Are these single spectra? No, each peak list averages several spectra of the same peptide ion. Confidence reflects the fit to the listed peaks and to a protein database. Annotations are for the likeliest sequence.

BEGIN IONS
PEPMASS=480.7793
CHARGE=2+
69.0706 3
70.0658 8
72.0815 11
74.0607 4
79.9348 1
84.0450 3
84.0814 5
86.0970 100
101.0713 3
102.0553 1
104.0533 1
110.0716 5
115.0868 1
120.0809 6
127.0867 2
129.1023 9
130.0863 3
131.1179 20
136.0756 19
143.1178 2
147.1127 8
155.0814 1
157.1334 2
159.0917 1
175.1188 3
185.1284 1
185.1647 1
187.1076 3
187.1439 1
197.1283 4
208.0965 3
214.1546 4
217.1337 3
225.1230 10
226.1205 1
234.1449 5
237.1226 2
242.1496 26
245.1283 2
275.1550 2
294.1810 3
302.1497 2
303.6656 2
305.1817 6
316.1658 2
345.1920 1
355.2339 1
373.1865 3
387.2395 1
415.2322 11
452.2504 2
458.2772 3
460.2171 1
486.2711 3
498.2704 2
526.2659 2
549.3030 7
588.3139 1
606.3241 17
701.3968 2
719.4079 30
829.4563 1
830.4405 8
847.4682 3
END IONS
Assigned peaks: 147.1127: y(1), 234.1449: y(2), 305.1817: y(3), 452.2504: y(4), 549.3030: y(5), 275.1550: y(5)++, 606.3241: y(6), 303.6656: y(6)++, 719.4079: y(7), 847.4682: y(8), 242.1496: b(2), 355.2339: b(3), 129.1023: y(1)-H2O, 130.0863: y(1)-NH3, 588.3139: y(6)-H2O, 701.3968: y(7)-H2O, 829.4563: y(8)-H2O, 830.4405: y(8)-NH3, 415.2322: y(8)-H2O++, 225.1230: b(2)-NH3, 214.1546: a(2), 127.0867: GP-CO internal, 155.0814: GP internal, 217.1337: PF-CO internal, 245.1283: PF internal, 302.1497: GPF internal, 316.1658: PFA internal, 373.1865: GPFA internal, 70.0658: P immonium, 84.0450: Q-NH3 immonium, 84.0814: K-NH3 immonium, 86.0970: L/I immonium, 101.0713: Q immonium, 120.0809: F immonium
Leading candidate: IQLGPFASK [99%]
Mods: none | Elemental formula: C45H73N11O12 | Explained intensity: 74% | Cleavages seen: 8 of 8

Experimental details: The sample comes from Escherichia coli. Fragmentation method: HCD.